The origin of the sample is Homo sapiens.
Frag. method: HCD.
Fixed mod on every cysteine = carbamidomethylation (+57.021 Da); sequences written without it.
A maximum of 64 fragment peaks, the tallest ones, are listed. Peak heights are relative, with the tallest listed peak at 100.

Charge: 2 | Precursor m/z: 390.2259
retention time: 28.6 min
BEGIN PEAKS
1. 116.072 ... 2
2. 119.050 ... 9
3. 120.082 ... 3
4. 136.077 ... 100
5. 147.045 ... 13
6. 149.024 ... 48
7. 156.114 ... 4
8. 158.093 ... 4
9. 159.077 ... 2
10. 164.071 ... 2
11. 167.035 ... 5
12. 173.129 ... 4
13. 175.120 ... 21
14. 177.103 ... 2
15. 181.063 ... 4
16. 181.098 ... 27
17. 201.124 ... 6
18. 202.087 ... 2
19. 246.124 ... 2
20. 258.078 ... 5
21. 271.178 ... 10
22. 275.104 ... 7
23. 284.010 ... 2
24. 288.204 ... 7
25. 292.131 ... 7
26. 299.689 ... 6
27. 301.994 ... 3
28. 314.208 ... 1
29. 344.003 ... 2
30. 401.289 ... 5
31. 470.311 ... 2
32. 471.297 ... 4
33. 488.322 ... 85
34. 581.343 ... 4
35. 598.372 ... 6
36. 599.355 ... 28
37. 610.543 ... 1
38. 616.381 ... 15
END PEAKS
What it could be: {"YQSLLR": "fairly high"}
Elemental formula: C35H58N10O10 | Measured neutral mass: 778.437 Da | Order taken from the database: none
Peak identities:
immonium Y: 136.077
y1-NH3: 158.093
int SL-CO: 173.129
y1: 175.120
int SL: 201.124
y2-NH3: 271.178
b2-NH3: 275.104
y2: 288.204
b2: 292.131
y5-H2O(2+): 299.689
int SLL: 314.208
y3: 401.289
y4-H2O: 470.311
y4-NH3: 471.297
y4: 488.322
y5-H2O: 598.372
y5-NH3: 599.355
y5: 616.381